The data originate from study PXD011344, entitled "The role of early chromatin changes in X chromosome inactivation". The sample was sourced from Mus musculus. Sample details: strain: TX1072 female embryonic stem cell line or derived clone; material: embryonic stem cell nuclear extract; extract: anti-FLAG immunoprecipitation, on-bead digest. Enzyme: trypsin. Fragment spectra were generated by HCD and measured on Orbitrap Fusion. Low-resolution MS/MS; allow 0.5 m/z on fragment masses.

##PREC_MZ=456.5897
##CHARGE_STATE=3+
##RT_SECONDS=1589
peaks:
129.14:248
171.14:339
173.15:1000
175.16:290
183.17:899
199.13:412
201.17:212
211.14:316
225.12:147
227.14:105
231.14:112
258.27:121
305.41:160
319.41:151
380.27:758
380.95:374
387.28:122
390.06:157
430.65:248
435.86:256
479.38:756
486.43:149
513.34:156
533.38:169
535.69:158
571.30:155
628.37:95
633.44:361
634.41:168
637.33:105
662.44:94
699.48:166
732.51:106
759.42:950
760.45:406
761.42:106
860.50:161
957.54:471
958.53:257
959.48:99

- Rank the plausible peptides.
  1) SLPLPTPEEKTR (0.99)

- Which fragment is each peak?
  a2 173.15; y1 175.16; b2-H2O 183.17; b2 201.17; y2-H2O or y4-H2O++ 258.27; b6++ 305.41; y6++ 380.27; y3-NH3 387.28; y10+++ 390.06; y7++ 430.65; y8++ 479.38; y4 533.38; y9++ 535.69; y5 662.44; y6 759.42; y6 M+1 760.45; y7 860.50; y8 957.54; y8 M+1 958.53

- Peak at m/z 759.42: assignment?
  mz=759.42; ion=y6; description=the last 6 residues (PEEKTR), charge 1+